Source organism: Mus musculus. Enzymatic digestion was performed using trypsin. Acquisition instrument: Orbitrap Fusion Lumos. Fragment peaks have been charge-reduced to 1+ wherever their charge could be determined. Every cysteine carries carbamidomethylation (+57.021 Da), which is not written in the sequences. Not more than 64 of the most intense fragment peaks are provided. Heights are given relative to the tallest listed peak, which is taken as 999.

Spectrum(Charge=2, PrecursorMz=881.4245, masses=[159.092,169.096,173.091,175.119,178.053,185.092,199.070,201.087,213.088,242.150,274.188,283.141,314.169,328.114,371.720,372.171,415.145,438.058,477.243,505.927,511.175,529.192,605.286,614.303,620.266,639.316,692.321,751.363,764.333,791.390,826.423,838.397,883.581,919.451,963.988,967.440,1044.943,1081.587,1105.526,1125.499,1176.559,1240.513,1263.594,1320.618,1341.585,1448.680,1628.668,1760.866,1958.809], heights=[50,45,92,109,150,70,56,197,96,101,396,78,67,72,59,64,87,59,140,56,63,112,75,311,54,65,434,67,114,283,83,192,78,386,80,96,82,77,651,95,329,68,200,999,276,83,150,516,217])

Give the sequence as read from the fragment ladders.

Precursor m/z 881.4245 at 2+ works out to 1760.834 Da neutral mass.

y ladder, read from the C-terminal end, beginning with water plus a proton (19.018):
y1 175.119: +156.101 = R
y2 274.188: +99.069 = V
y? 605.286: +331.098 = an open gap
y? 692.321: +87.035 = S
y? 791.390: +99.069 = V
y? 919.451: +128.061 = Q
y? 1105.526: +186.075 = W
y? 1176.559: +71.033 = A
y? 1263.594: +87.035 = S
y? 1320.618: +57.024 = G
y? 1448.680: +128.062 = Q
Step from the final y ion to the whole peptide (MH+): 313.16 = an open gap

Start at 1.007 (a proton) and follow the b series from the N-terminus:
b2 201.087: +200.080 = a mass that would fit A + E
b3 314.169: +113.082 = L/I

Result: [gap 200.080]LQGSAWQVS[gap 331.098]VR, incomplete where a mass is shown. L = Leu or Ile.

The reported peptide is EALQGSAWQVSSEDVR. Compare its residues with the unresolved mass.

200.080: EA, 200.080 by calculation
331.098: SED, 331.102 by calculation
Total: 1760.833 Da calculated, 1760.834 Da from the precursor.

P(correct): 99%
Assigned peaks:
mz,ion
175.119,y1
274.188,y2
605.286,y5
692.321,y6
791.390,y7
919.451,y8
1105.526,y9
1176.559,y10
1263.594,y11
1320.618,y12
1448.680,y13
201.087,b2
314.169,b3
173.091,a2
242.150,int. LQ
159.092,immonium W